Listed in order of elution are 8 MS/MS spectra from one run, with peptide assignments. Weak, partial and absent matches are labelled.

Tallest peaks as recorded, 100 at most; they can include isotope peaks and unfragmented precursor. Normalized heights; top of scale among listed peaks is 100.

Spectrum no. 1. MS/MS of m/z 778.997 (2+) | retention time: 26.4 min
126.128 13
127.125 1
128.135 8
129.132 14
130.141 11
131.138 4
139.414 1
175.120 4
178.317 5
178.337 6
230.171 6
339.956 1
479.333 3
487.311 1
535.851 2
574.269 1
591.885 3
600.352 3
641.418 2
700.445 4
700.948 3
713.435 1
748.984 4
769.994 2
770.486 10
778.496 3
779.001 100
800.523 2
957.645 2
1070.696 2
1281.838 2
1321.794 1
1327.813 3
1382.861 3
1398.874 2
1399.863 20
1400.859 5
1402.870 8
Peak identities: 779.001 [p²⁺]; 129.132 [reporter ion]; 126.128 [reporter ion]; 130.141 [reporter ion]; 770.486 [p-NH3²⁺]; 128.135 [reporter ion]; 230.171 [whole tag]; 131.138 [reporter ion]; 175.120 [y1]; 591.885 [b6²⁺]; 600.352 [y5]; 479.333 [b4²⁺]; 641.418 [b7²⁺]; 769.994 [p-H2O²⁺]; 535.851 [y7²⁺]; 957.645 [b4]; 1070.696 [y7]; 1281.838 [b7]; 487.311 [b2]; 127.125 [reporter ion]; 713.435 [y6]
Likeliest peptide: (+229.16)-KEK(+229.16)LPQVTR
P(correct): 50%
Could also be: K(+229.16)EK(+229.16)LPQVTR (35%)
These differ only in where the modification sits.
From protein: Actin-like protein 6A (ACTL6A, O96019)
Species: Homo sapiens

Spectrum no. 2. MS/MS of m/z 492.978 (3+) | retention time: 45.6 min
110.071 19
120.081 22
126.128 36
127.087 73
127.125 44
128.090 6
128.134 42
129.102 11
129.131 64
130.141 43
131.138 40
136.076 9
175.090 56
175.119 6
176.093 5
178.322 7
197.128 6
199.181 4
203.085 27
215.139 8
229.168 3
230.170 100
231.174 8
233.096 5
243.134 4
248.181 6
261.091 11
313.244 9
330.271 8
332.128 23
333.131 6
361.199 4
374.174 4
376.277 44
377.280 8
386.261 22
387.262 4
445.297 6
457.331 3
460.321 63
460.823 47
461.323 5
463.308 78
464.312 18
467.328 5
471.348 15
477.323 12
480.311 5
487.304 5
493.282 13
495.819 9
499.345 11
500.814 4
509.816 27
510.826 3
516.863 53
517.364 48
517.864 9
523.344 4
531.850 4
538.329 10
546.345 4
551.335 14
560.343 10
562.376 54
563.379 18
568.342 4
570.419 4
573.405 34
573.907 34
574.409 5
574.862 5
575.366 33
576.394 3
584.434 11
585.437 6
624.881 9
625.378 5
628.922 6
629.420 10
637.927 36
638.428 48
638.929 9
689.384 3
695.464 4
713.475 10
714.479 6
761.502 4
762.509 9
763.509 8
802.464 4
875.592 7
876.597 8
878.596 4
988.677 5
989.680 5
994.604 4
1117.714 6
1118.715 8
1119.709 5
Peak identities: 230.170 [whole tag]; 463.308 [y2]; 129.131 [reporter ion]; 460.321 [y4²⁺]; 175.090 [a2]; 562.376 [y3]; 516.863 [y5²⁺]; 638.428 [y7²⁺ 13C]; 517.364 [y5²⁺ 13C]; 460.823 [y4²⁺ 13C]; 127.125 [reporter ion]; 376.277 [y1]; 130.141 [reporter ion]; 128.134 [reporter ion]; 131.138 [reporter ion]; 637.927 [y7²⁺]; 126.128 [reporter ion]; 573.907 [y6²⁺ 13C]; 573.405 [y6²⁺]; 203.085 [b2]; 332.128 [b3]; 464.312 [y2 13C]; 563.379 [y3 13C]; 471.348 [internal LK(+229.16)]; 551.335 [b8²⁺]; 261.091 [internal ME]; 584.434 [internal LLK(+229.16)]; 713.475 [internal ELLK(+229.16)]; 638.929 [y7²⁺ 13C2]; 517.864 [y5²⁺ 13C2]; 215.139 [internal EL-CO]; 377.280 [y1 13C]; 231.174 [whole tag 13C]; 628.922 [y7-H2O²⁺]; 445.297 [y2-H2O]; 714.479 [internal ELLK(+229.16) 13C]; 333.131 [b3 13C]; 585.437 [internal LLK(+229.16) 13C]; 487.304 [p-NH3³⁺]; 574.409 [y6²⁺ 13C2]; 461.323 [y4²⁺ 13C2]; 176.093 [a2 13C]; 233.096 [internal ME-CO]; 243.134 [internal EL]; 570.419 [internal LK(+229.16)V]; 374.174 [internal MEL]; 457.331 [internal K(+229.16)V]
Likeliest peptide: AMELLK(+229.16)VSK(+229.16)
P(correct): 99%
Could also be: nothing close
From protein: Large ribosomal subunit protein eL36 (RPL36, Q9Y3U8)
Species: Homo sapiens

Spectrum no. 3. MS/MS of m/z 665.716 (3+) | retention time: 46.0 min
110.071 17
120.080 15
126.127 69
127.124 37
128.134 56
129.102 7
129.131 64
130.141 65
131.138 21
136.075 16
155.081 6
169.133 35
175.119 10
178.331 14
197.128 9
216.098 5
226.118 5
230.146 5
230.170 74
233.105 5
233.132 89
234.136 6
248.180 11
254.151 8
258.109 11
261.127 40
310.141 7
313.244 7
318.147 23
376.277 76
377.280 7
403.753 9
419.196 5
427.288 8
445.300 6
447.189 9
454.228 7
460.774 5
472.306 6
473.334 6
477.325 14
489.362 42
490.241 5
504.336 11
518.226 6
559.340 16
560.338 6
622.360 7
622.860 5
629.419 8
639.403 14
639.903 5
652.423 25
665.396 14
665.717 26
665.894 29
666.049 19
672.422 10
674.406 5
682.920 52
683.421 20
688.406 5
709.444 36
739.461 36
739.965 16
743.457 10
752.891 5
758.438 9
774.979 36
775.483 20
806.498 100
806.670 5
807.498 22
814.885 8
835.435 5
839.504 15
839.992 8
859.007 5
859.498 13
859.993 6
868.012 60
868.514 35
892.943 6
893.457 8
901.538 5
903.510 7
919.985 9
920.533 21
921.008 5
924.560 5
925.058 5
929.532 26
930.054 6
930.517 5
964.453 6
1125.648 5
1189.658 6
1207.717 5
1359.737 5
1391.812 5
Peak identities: 806.498 [y5]; 233.132 [a2]; 376.277 [y1]; 230.170 [whole tag]; 126.127 [reporter ion]; 130.141 [reporter ion]; 129.131 [reporter ion]; 868.012 [y12²⁺]; 128.134 [reporter ion]; 682.920 [y8²⁺]; 489.362 [y2]; 261.127 [b2]; 127.124 [reporter ion]; 739.461 [y9²⁺]; 709.444 [y4]; 774.979 [y10²⁺]; 868.514 [y12²⁺ 13C]; 665.717 [p³⁺]; 652.423 [y3]; 318.147 [b3]; 807.498 [y5 13C]; 920.533 [y6]; 131.138 [reporter ion]; 775.483 [y10²⁺ 13C]; 683.421 [y8²⁺ 13C]; 666.049 [p³⁺ 13C]; 559.340 [internal SK(+229.16)N]; 136.075 [imm. Y]; 739.965 [y9²⁺ 13C]; 839.504 [y11²⁺]; 639.403 [y7²⁺]; 859.498 [y12-NH3²⁺]; 258.109 [internal GEA]; 672.422 [internal LSK(+229.16)N]; 403.753 [y5²⁺]; 197.128 [b2-CH4SO]; 447.189 [b4]; 254.151 [b3-CH4SO]; 427.288 [internal SK(+229.16)-H2O]; 629.419 [internal ALSK(+229.16)]; 377.280 [y1 13C]; 454.228 [b5-CH4SO]; 903.510 [y6-NH3]; 518.226 [b5]; 234.136 [a2 13C]; 859.993 [y12-NH3²⁺ 13C]; 472.306 [internal K(+229.16)N]; 445.300 [internal SK(+229.16)]; 560.338 [internal SK(+229.16)N 13C]; 155.081 [internal PG]; 859.007 [y12-H2O²⁺]; 674.406 [y8-NH3²⁺]; 1125.648 [b9-CH4SO]; 460.774 [y6²⁺]; 925.058 [y13²⁺ 13C]; 924.560 [y13²⁺]; 419.196 [a4]; 639.903 [y7²⁺ 13C]
Likeliest peptide: M(+15.99)LGEALSK(+229.16)NPGYIK(+229.16)
P(correct): 99%
Could also be: nothing close
From protein: Prohibitin-2 (PHB2, Q99623)
Species: Homo sapiens

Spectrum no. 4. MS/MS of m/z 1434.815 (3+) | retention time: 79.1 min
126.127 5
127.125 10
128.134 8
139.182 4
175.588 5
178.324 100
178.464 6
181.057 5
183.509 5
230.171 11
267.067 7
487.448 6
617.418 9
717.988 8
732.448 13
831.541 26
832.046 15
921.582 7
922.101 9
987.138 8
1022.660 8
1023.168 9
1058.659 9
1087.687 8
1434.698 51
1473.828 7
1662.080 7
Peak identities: 831.541 [b11²⁺]; 832.046 [b11²⁺ 13C]; 732.448 [y4]; 230.171 [whole tag]; 127.125 [reporter ion]; 1023.168 [b15²⁺ 13C]; 617.418 [y3]; 1058.659 [y7]; 922.101 [b13-NH3²⁺]; 717.988 [b9²⁺]; 128.134 [reporter ion]; 1022.660 [b15²⁺]; 987.138 [b14²⁺]; 1662.080 [b11]; 1473.828 [y12]; 921.582 [b13-H2O²⁺]; 126.127 [reporter ion]
Likeliest peptide: (+229.16)-RK(+229.16)PVLPALTINPTIAEGPSPTSEGASEANLVDLQK(+229.16) as its M+1 isotope
P(correct): 60%
Could also be: nothing close

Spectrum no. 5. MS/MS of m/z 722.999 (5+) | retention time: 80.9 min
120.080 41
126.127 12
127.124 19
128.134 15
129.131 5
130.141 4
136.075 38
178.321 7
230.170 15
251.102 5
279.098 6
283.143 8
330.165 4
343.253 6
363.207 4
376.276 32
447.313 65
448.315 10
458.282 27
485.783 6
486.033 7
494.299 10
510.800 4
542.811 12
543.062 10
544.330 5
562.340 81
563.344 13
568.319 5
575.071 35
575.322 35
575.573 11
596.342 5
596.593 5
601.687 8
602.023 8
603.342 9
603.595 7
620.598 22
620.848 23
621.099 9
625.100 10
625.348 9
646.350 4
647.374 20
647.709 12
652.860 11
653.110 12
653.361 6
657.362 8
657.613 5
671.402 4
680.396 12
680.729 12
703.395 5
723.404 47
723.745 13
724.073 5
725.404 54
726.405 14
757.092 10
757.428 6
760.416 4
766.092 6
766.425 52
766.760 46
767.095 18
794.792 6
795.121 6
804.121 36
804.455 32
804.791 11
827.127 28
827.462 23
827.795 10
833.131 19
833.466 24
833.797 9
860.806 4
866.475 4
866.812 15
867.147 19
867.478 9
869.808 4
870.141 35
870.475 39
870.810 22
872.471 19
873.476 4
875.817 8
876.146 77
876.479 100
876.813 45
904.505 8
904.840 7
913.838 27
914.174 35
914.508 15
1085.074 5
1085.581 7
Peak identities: 876.479 [b17³⁺ 13C]; 562.340 [y3]; 876.146 [b17³⁺]; 447.313 [y2]; 725.404 [y4]; 766.425 [b14³⁺]; 766.760 [b14³⁺ 13C]; 876.813 [b17³⁺ 13C2]; 120.080 [imm. F]; 136.075 [imm. Y]; 804.121 [b15³⁺]; 914.174 [b18³⁺ 13C]; 376.276 [y1]; 804.455 [b15³⁺ 13C]; 913.838 [b18³⁺]; 458.282 [b2]; 833.466 [b16³⁺ 13C]; 647.374 [b11³⁺]; 127.124 [reporter ion]; 872.471 [y5]; 833.131 [b16³⁺]; 767.095 [b14³⁺ 13C2]; 914.508 [b18³⁺ 13C2]; 128.134 [reporter ion]; 230.170 [whole tag]; 726.405 [y4 13C]; 563.344 [y3 13C]; 647.709 [b11³⁺ 13C]; 680.729 [b12³⁺ 13C]; 680.396 [b12³⁺]; 126.127 [reporter ion]; 804.791 [b15³⁺ 13C2]; 494.299 [b5²⁺]; 448.315 [y2 13C]; 833.797 [b16³⁺ 13C2]; 602.023 [b10³⁺ 13C]; 601.687 [b10³⁺]; 485.783 [b5-NH3²⁺]; 279.098 [internal YD]; 343.253 [b1]; 251.102 [internal YD-CO]; 129.131 [reporter ion]; 544.330 [y3-H2O]; 363.207 [y4²⁺]; 873.476 [y5 13C]; 130.141 [reporter ion]; 330.165 [internal SIE]
Likeliest peptide: (+229.16)-IN(+0.98)GK(+229.16)DSIEK(+229.16)EHVEEISELFYDAK(+229.16)
P(correct): 99%
Could also be: nothing close
From protein: RuvB-like 1 (RUVBL1, Q9Y265)
Species: Homo sapiens

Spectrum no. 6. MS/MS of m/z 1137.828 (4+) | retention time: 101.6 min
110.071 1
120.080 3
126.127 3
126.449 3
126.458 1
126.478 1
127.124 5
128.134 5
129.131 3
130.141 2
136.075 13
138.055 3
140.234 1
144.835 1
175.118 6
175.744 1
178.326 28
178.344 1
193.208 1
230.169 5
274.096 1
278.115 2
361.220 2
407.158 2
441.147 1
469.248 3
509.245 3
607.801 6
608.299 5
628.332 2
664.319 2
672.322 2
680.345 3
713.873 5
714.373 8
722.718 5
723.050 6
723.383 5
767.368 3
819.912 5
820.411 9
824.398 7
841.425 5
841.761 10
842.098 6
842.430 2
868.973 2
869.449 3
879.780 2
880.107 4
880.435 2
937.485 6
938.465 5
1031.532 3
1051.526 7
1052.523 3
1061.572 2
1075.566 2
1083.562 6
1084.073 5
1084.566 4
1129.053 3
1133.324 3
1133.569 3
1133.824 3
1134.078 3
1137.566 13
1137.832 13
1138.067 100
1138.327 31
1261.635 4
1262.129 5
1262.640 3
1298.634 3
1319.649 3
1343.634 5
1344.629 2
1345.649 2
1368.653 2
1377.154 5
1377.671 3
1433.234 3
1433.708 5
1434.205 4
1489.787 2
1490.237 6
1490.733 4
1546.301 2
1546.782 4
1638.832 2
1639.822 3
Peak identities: 136.075 [imm. Y]; 841.761 [y21³⁺ 13C]; 1051.526 [b8]; 824.398 [b6]; 175.118 [y1]; 723.050 [y17³⁺ 13C]; 937.485 [b7]; 842.098 [y21³⁺ 13C2]; 1083.562 [y17²⁺]; 841.425 [y21³⁺]; 230.169 [whole tag]; 1084.073 [y17²⁺ 13C]; 723.383 [y17³⁺ 13C2]; 722.718 [y17³⁺]; 1343.634 [b10]; 127.124 [reporter ion]; 128.134 [reporter ion]; 1262.129 [y21²⁺ 13C]; 880.107 [y22³⁺ 13C]; 1261.635 [y21²⁺]; 1084.566 [y17²⁺ 13C2]; 129.131 [reporter ion]; 120.080 [imm. F]; 1262.640 [y21²⁺ 13C2]; 680.345 [b4]; 1133.324 [p-NH3⁴⁺]; 1052.523 [b8 13C]; 1133.569 [p-NH3⁴⁺ 13C]; 126.127 [reporter ion]; 767.368 [b5]; 1133.824 [p-NH3⁴⁺ 13C2]; 1134.078 [p-NH3⁴⁺ 13C3]; 1546.301 [y26²⁺]; 1344.629 [b10 13C]; 130.141 [reporter ion]; 868.973 [y13²⁺]; 407.158 [internal NYE]; 842.430 [y21³⁺ 13C3]; 879.780 [y22³⁺]; 880.435 [y22³⁺ 13C2]
Likeliest peptide: (+229.16)-SFSESGINYEIIIIDDGSPDGTRDVAEQLEK(+229.16)IYGSDR as its M+1 isotope
P(correct): 90%
Could also be: nothing close
From protein: Dolichol-phosphate mannosyltransferase subunit 1 (DPM1, O60762)
Species: Homo sapiens

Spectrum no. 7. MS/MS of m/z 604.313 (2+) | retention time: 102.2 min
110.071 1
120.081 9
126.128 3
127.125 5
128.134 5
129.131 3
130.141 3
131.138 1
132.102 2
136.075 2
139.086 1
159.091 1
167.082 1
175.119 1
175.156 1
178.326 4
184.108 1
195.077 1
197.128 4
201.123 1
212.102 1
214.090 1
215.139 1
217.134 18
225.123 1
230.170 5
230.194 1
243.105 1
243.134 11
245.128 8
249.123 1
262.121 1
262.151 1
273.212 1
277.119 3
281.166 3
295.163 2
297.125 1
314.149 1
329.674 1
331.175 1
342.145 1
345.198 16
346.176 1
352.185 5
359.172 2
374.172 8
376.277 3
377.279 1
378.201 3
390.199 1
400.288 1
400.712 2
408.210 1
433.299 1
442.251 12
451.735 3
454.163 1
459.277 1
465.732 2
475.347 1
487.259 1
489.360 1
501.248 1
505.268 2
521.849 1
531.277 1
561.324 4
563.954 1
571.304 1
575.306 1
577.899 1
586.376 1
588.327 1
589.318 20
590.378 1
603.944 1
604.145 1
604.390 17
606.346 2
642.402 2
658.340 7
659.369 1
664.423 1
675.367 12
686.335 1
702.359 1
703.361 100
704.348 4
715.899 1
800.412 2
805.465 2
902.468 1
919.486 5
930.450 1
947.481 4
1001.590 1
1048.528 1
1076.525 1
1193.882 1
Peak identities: 703.361 [b4]; 589.318 [b3]; 217.134 [internal PF-CO]; 345.198 [b1]; 442.251 [b2]; 675.367 [a4]; 243.134 [y2-H2O]; 120.081 [imm. F]; 245.128 [internal PF]; 374.172 [internal PFE]; 230.170 [whole tag]; 127.125 [reporter ion]; 919.486 [a6]; 128.134 [reporter ion]; 561.324 [a3]; 947.481 [b6]; 126.128 [reporter ion]; 129.131 [reporter ion]; 277.119 [internal FE]; 130.141 [reporter ion]; 359.172 [internal PFN]; 800.412 [b5]; 132.102 [y1]; 505.268 [y4]; 131.138 [reporter ion]; 1076.525 [b7]; 686.335 [b4-NH3]; 249.123 [internal FE-CO]; 1048.528 [a7]; 212.102 [internal NP]; 487.259 [y4-H2O]; 930.450 [b6-NH3]; 262.121 [internal FN]; 571.304 [b3-H2O]; 390.199 [y3-H2O]; 408.210 [y3]; 184.108 [internal NP-CO]
Likeliest peptide: (+229.16)-DPFNPFEL
P(correct): 99%
Could also be: nothing close
From protein: Dipeptidyl peptidase 1 (CTSC, P53634)
Species: Homo sapiens

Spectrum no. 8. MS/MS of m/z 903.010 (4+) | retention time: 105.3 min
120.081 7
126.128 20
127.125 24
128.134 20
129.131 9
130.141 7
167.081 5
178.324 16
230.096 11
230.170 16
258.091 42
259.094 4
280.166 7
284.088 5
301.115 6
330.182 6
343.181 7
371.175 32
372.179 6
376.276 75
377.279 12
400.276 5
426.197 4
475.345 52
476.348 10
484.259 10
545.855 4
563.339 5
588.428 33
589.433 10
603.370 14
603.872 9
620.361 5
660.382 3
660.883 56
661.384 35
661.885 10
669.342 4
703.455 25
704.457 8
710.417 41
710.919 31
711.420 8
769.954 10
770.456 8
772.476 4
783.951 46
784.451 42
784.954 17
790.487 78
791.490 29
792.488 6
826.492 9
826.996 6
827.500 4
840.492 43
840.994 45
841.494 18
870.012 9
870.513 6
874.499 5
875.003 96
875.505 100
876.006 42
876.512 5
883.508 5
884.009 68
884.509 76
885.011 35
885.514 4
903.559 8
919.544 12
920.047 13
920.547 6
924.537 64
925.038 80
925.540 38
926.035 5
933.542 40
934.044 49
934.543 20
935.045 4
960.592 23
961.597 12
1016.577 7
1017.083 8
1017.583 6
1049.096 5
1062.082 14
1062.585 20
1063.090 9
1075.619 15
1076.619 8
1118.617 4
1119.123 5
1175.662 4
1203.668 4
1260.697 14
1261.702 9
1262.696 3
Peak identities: 875.505 [b12-H2O²⁺ 13C]; 875.003 [b12-H2O²⁺]; 925.038 [b13-NH3²⁺]; 790.487 [y5]; 884.509 [b12²⁺ 13C]; 376.276 [y1]; 884.009 [b12²⁺]; 924.537 [b13-H2O²⁺]; 660.883 [b8²⁺]; 475.345 [y2]; 934.044 [b13²⁺ 13C]; 783.951 [b10²⁺]; 840.994 [b11²⁺ 13C]; 840.492 [b11²⁺]; 876.006 [b12-H2O²⁺ 13C2]; 258.091 [internal PC(+57.02)]; 784.451 [b10²⁺ 13C]; 710.417 [b9²⁺]; 933.542 [b13²⁺]; 925.540 [b13-NH3²⁺ 13C]; 661.384 [b8²⁺ 13C]; 885.011 [b12²⁺ 13C2]; 588.428 [y3]; 371.175 [internal PC(+57.02)I]; 710.919 [b9²⁺ 13C]; 791.490 [y5 13C]; 703.455 [y4]; 127.125 [reporter ion]; 960.592 [y7]; 934.543 [b13²⁺ 13C2]; 126.128 [reporter ion]; 128.134 [reporter ion]; 1062.585 [b15²⁺ 13C]; 841.494 [b11²⁺ 13C2]; 784.954 [b10²⁺ 13C2]; 230.170 [whole tag]; 1075.619 [y8]; 1260.697 [y10]; 603.370 [b7²⁺]; 1062.082 [b15²⁺]; 961.597 [y7 13C]; 377.279 [y1 13C]; 230.096 [internal PC(+57.02)-CO]; 484.259 [internal PC(+57.02)IL]; 589.433 [y3 13C]; 476.348 [y2 13C]; 661.885 [b8²⁺ 13C2]; 129.131 [reporter ion]; 603.872 [b7²⁺ 13C]; 1063.090 [b15²⁺ 13C2]; 1261.702 [y10 13C]; 711.420 [b9²⁺ 13C2]; 704.457 [y4 13C]; 1076.619 [y8 13C]; 120.081 [imm. F]; 130.141 [reporter ion]; 372.179 [internal PC(+57.02)I 13C]; 301.115 [internal GQN(+0.98)]; 792.488 [y5 13C2]; 1119.123 [b16²⁺ 13C]; 926.035 [b13-NH3²⁺ 13C2]; 400.276 [b2]; 620.361 [b4]; 876.512 [b12-H2O²⁺ 13C3]; 563.339 [b3]; 545.855 [b6²⁺]; 259.094 [internal PC(+57.02) 13C]; 885.514 [b12²⁺ 13C3]; 669.342 [internal PC(+57.02)ILGQ]; 1203.668 [y9]; 935.045 [b13²⁺ 13C3]; 772.476 [y5-H2O]; 1118.617 [b16²⁺]; 1262.696 [y10 13C2]
Likeliest peptide: (+229.16)-GLYGIK(+229.16)DDVFLSVPC(+57.02)ILGQN(+0.98)GISDLVK(+229.16)
P(correct): 99%
Could also be: nothing close
From protein: L-lactate dehydrogenase A chain (LDHA, P00338)
Species: Homo sapiens

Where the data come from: This one is from Homo sapiens. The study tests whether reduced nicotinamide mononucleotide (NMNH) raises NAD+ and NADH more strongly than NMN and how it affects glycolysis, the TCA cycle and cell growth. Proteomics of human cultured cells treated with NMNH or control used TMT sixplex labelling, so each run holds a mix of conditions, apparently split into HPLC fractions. Recorded for this sample: material: cultured cells. The peptides come from proteins digested with trypsin. For these measurements the instrument was Orbitrap Fusion Lumos and fragmentation was done by HCD.